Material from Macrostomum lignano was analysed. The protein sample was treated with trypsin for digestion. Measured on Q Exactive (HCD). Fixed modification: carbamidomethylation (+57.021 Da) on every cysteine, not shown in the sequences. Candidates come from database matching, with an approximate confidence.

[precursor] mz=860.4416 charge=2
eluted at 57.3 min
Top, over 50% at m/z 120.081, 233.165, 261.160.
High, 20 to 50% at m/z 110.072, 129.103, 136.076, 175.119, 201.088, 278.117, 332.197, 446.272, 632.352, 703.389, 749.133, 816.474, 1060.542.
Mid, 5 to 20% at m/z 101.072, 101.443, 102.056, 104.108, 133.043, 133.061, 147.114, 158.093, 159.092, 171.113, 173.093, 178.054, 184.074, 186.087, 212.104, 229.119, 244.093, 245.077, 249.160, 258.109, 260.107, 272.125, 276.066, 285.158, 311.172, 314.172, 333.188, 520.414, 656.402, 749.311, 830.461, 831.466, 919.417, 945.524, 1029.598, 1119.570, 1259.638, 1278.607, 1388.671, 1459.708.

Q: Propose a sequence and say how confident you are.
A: FLAEAQDEIAWIASR
Chance of being right: 99%

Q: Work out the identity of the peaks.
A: 120.081 [immonium F], 233.165 [a2], 261.160 [b2], 201.088 [internal-AE], 703.389 [y6], 446.272 [y4], 1060.542 [y9], 332.197 [b3], 816.474 [y7], 632.352 [y5], 175.119 [y1], 1459.708 [y13], 272.125 [internal-AEA], 101.072 [immonium Q], 245.077 [internal-DE], 945.524 [y8], 1388.671 [y12], 1259.638 [y11], 333.188 [y3], 159.092 [immonium W], 314.172 [internal-LAE], 244.093 [internal-QD], 102.056 [immonium E], 173.093 [internal-AE-CO], 158.093 [y1-NH3]

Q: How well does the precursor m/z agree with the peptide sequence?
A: The mass error is +3.4 ppm, as the calculated m/z is 860.4387.